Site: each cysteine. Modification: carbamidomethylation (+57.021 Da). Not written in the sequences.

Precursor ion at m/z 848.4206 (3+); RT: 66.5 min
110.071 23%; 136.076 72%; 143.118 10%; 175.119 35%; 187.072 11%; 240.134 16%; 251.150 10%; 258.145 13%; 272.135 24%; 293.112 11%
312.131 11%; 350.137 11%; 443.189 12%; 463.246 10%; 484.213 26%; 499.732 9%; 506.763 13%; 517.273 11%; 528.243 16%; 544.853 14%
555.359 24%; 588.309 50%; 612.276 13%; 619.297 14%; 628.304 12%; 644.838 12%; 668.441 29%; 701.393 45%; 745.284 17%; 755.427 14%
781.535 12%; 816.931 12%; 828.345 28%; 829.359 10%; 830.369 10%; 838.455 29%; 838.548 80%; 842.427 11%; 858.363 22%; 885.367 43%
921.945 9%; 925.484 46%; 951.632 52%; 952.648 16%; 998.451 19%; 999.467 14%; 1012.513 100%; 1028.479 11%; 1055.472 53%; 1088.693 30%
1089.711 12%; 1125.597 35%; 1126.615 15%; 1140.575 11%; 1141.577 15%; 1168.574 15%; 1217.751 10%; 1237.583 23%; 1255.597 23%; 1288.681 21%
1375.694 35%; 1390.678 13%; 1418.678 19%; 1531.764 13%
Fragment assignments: 175.119 y_1 +R, 517.273 y_4 +NVE, 588.309 y_5 +A, 701.393 y_6 +I, 838.455 y_7 +H, 925.484 y_8 +S, 463.246 y_8++, 1012.513 y_9 +S, 506.763 y_9++, 1125.597 y_10 +L, 1288.681 y_11 +Y, 644.838 y_11++, 1375.694 y_12 +S, 272.135 b_2 +RD, 484.213 b_4 +PD, 612.276 b_5 +Q, 828.345 b_7 +TD, 885.367 b_8 +G, 443.189 b_8++, 998.451 b_9 +L, 499.732 b_9++, 1055.472 b_10 +G, 528.243 b_10++, 1168.574 b_11 +L, 1255.597 b_12 +S, 628.304 b_12++, 1418.678 b_13 +Y, 1531.764 b_14 +L, 921.945 b_17++ +SSH, 1237.583 b_12-H2O, 619.297 b_12-H2O++, 842.427 precursor-H2O+++, 240.134 internal GLS-H2O, 251.150 internal HI, 258.145 internal GLS, 312.131 internal SSH, 110.071 Imm-H, 136.076 Imm-Y
Rank 1: RDPDQTDGLGLSYLSSHIANVER
Chance of being right: 99%
Elemental formula: C107H171N33O39 | Monoisotopic mass: 2542.2412 Da | Protein match: Gelsolin (GSN, P06396) | Protein's organism: Homo sapiens

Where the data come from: organism=Homo sapiens. Conditions of this sample: clinical group: histologically normal; time: adult; material: platelets; extract: SDS-PAGE gel protein fractionation; method: gel fractionation, LTQ Orbitrap Elite; fraction: 07. The experiment used HCD for fragmentation.